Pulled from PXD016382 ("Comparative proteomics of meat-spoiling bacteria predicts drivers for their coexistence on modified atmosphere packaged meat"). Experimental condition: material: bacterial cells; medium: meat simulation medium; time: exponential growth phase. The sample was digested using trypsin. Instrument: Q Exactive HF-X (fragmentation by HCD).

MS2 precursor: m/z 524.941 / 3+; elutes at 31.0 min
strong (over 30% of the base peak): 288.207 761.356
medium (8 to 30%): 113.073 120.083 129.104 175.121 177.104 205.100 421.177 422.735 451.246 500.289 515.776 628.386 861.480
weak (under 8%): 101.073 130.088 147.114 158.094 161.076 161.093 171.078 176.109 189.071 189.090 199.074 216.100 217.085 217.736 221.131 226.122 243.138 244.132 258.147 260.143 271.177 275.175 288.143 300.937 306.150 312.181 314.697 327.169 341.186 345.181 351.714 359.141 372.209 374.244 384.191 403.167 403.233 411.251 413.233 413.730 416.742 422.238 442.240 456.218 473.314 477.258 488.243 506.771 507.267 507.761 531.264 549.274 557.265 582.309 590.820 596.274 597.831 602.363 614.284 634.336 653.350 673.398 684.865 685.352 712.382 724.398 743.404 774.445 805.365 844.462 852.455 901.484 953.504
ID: GFTSQVTQGQQVHR
ID confidence: 99%
Calculated mass: 1571.7805 Da
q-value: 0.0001
Measured neutral mass: 1571.801 Da
Peak identities: 101.073 imm. Q, 120.083 imm. F, 158.094 y(1)-NH3, 175.121 y(1), 177.104 a(2), 205.100 b(2), 306.150 b(3), 312.181 y(2), 411.251 y(3), 477.258 y(8)^2+, 582.309 y(10)-NH3^2+, 590.820 y(10)^2+, 634.336 y(11)^2+, 684.865 y(12)^2+, 724.398 y(6), 852.455 y(7), 953.504 y(8)
Apparently also in the isolation window: GMSTAEVVQK/2 at m/z 525.28, with 147.114 y(1), 189.071 b(2), 275.175 y(2), 374.244 y(3), 473.314 y(4), 602.363 y(5), 673.398 y(6), 774.445 y(7), 861.480 y(8)